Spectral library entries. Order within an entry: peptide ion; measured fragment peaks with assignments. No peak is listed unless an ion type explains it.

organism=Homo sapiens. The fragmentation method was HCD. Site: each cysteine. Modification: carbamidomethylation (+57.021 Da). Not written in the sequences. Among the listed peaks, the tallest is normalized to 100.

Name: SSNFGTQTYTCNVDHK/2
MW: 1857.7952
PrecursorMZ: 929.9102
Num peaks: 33
110.071 27 imm. H
120.081 21 imm. F
129.102 12 y1-H2O
147.113 16 y1
175.071 16 b2
202.083 14 int(SN)
230.114 16 int(TQ)
234.124 34 int(NF-CO)
253.093 16 int(DH)
262.119 20 int(NF)
266.161 41 y2-H2O
271.104 22 b3-H2O
275.081 17 int(CN)
284.172 100 y2
289.115 48 b3
374.149 13 int(CNV)
399.199 36 y3
408.188 24 a4
436.183 18 b4
498.267 12 y4
576.242 11 b6-H2O
612.311 27 y5
772.343 40 y6
855.381 14 y7-H2O
873.388 53 y7
1036.454 59 y8
1119.490 14 y9-H2O
1137.499 84 y9
1248.536 27 y10-NH3
1265.554 17 y10
1366.604 18 y11
1405.615 20 y12-H2O
1423.629 47 y12
Chance of being right: 99%